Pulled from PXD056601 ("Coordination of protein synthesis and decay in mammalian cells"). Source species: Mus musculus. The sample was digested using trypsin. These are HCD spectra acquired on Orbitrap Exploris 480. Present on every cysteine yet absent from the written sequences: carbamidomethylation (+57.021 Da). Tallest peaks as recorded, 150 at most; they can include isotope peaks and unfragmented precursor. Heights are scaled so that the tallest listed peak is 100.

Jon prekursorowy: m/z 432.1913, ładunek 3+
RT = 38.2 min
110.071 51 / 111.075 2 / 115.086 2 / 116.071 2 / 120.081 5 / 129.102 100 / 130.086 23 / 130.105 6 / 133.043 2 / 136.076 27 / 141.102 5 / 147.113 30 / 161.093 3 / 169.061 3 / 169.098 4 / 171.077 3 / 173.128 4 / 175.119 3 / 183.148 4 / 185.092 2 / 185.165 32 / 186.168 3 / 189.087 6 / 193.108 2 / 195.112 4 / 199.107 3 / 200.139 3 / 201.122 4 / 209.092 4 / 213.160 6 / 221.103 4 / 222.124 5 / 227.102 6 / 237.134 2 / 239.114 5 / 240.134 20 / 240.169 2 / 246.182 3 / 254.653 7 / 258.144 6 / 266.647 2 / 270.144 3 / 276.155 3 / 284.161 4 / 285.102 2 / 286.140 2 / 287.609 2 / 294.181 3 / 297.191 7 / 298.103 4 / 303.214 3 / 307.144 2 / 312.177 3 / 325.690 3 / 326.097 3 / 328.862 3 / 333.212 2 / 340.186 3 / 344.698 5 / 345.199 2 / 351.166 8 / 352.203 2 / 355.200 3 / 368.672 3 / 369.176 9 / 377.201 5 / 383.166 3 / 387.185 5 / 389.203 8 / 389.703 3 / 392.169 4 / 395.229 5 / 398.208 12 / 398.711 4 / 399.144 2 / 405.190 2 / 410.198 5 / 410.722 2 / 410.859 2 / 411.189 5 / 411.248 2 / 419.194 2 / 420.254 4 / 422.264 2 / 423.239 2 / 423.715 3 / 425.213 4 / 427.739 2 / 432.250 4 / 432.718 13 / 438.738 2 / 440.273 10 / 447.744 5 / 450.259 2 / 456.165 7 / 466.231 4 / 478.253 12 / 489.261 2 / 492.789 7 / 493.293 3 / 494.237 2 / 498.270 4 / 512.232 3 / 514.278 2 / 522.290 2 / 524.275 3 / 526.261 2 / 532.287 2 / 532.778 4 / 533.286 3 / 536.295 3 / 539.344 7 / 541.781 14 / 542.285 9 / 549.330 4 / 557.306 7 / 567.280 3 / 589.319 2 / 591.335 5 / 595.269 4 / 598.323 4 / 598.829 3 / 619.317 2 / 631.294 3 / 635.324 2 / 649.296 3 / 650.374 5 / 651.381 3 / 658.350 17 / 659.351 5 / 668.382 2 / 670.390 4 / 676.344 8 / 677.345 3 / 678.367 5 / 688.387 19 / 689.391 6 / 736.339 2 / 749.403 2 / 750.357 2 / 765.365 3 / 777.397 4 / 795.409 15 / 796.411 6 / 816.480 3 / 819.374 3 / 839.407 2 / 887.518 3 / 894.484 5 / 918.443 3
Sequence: HM[Oxidation]NGYGSHTFK (confident)
PTMs: oxidation on M2 | Elemental formula: C56H79N17O17S | Mass error: -3.1 ppm | Explained intensity: 34% | Backbone bonds with an ion: 9 of 10 | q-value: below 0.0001 | Measured neutral mass: 1293.552 Da | Residues whose order the peaks leave open: H1-M2
Matched peaks: 110.071 imm H; 111.075 imm H isotope; 120.081 imm F; 129.102 y1-H2O; 130.086 y1-NH3; 130.105 y1-H2O isotope; 136.076 imm Y; 147.113 y1; 221.103 b2-CH4SO; 266.647 y4 2+; 285.102 b2; 294.181 y2; 383.166 int GSHT; 392.169 b4-CH4SO; 395.229 y3; 399.144 b3; 410.859 precursor-CH4SO 3+; 456.165 b4; 514.278 y4-H2O; 532.287 y4; 619.317 y5; 676.344 y6; 677.345 y6 isotope; 839.407 y7
Probable second peptide in the scan: VLSTVHTHSSVK, 3+, precursor 432.24. Ions: 213.160 b2; 246.182 y2; 333.212 y3; 557.306 y5; 658.350 y6; 795.409 y7; 894.484 y8